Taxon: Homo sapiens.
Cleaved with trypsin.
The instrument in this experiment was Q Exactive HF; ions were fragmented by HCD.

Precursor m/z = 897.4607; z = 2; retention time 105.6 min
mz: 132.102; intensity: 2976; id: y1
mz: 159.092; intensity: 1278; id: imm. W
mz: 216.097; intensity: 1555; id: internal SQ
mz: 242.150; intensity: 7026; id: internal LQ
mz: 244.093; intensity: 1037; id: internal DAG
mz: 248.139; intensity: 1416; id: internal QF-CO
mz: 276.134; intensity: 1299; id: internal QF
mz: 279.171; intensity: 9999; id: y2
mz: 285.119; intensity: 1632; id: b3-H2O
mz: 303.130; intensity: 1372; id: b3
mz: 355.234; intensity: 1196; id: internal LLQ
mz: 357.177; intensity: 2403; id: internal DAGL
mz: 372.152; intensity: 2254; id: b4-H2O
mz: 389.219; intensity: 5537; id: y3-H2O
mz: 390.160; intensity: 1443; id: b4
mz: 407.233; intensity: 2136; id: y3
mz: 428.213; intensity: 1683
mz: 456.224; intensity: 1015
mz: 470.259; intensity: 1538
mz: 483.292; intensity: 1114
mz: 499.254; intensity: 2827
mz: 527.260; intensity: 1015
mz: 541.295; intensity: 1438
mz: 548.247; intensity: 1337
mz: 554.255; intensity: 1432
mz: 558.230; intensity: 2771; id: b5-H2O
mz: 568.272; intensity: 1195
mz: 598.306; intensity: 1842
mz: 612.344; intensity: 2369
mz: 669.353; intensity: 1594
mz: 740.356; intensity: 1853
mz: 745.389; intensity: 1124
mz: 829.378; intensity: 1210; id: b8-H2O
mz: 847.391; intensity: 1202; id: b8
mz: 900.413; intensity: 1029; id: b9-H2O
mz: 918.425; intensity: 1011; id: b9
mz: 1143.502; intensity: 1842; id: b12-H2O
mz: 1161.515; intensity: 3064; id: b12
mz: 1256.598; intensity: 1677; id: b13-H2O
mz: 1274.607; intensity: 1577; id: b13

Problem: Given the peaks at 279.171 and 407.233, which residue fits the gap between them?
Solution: The match is glutamine (Q): gap 128.062, residue mass 128.059.

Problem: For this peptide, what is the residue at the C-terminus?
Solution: L/I (leucine or isoleucine).

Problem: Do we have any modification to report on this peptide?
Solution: No, nothing to report.

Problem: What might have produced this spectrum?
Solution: SSQSWSLAADAGLLQFL
Match confidence: 0.99
Competing matches: n/a

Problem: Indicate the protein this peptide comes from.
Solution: WASH complex subunit 2A (WASHC2A, Q641Q2), residues 31 to 47; the same sequence is also encoded elsewhere (other genes: 1).

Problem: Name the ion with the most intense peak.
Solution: What appears at m/z 279.171 is y2, namely the last 2 residues (FL), charge 1+.

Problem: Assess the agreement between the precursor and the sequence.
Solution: Expected m/z 897.4571; deviation +4.1 ppm.

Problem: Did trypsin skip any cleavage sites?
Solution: Zero.